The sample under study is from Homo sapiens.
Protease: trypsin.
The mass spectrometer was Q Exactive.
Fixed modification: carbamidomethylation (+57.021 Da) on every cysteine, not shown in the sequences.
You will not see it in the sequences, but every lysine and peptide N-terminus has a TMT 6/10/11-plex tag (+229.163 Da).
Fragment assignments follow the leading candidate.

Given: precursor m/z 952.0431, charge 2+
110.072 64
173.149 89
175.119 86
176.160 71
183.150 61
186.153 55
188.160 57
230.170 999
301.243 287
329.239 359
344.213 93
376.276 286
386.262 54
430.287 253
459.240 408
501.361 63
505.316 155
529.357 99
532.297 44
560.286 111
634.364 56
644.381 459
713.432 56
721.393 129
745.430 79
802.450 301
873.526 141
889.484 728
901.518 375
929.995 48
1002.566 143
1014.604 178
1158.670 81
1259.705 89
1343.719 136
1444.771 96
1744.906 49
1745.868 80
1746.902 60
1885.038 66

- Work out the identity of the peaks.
  376.276: y1 +K
505.316: y2 +E
634.364: y3 +E
721.393: y4 +S
889.484: y6 +PA
1002.566: y7 +I
1259.705: y10 +TGV
329.239: b1 +V
430.287: b2 +T
529.357: b3 +V
644.381: b4 +D
745.430: b5 +T
802.450: b6 +G
901.518: b7 +V
1014.604: b8 +I
301.243: a1
501.361: a3
873.526: a7
230.170: tag ion

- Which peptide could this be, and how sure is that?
  VTVDTGVIPASEEK
P(correct): 0.99

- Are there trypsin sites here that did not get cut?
  There are none.

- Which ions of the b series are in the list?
  b1, b2, b3, b4, b5, b6, b7 and b8.